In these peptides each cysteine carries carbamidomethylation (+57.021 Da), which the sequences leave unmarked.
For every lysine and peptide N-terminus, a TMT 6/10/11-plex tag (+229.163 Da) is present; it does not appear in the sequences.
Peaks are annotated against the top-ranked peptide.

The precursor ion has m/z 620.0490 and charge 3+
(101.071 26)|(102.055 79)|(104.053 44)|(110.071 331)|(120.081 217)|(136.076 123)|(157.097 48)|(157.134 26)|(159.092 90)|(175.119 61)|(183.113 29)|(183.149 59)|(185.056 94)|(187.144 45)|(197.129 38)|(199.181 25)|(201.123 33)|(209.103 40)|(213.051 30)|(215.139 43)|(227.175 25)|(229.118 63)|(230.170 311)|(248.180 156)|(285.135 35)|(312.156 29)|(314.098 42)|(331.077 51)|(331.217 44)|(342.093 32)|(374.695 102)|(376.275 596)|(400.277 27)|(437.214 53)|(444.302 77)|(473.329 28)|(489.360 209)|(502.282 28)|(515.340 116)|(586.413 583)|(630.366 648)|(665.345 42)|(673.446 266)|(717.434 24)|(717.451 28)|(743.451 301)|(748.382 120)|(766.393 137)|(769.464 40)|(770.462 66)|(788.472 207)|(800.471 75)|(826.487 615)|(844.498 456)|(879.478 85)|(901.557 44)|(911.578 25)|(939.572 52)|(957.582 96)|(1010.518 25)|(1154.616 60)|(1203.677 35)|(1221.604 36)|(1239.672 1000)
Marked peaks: 376.275 [y1 +K], 489.360 [y2 +I], 586.413 [y3 +P], 673.446 [y4 +S], 788.472 [y5 +D], 901.557 [y6 +L], 331.217 [b1 +T], 444.302 [b2 +L], 515.340 [b3 +A], 630.366 [b4 +D], 743.451 [b5 +L], 844.498 [b6 +T], 957.582 [b7 +L], 770.462 [y5-18], 826.487 [b6-18], 939.572 [b7-18], 187.144 [int LT-28], 197.129 [int LT-18], 199.181 [int LL-28], 201.123 [int DL-28], 215.139 [int LT], 227.175 [int LL], 229.118 [int DL], 230.170 [whole tag]
Sequence: TLADLTLLDSPIK (confidence 99%)
Mods: only the fixed ones
Elemental formula: C79[13C]8H150N16[15N]2O25
Mass error: +1.2 ppm
Share of listed intensity explained: 58%
Measured neutral mass: 1857.125 Da
Order not shown by the fragments: none

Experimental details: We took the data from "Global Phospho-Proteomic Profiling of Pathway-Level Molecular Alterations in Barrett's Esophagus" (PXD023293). Taxonomy: Homo sapiens. Recorded for this sample: material: esophageal biopsy; multiplexed: Barrett's esophagus, paired adjacent normal and non-Barrett's control biopsies. enzyme=trypsin. The peptides were measured on Q Exactive HF-X. Fragments with a clear isotope pattern were recalculated as singly charged ions.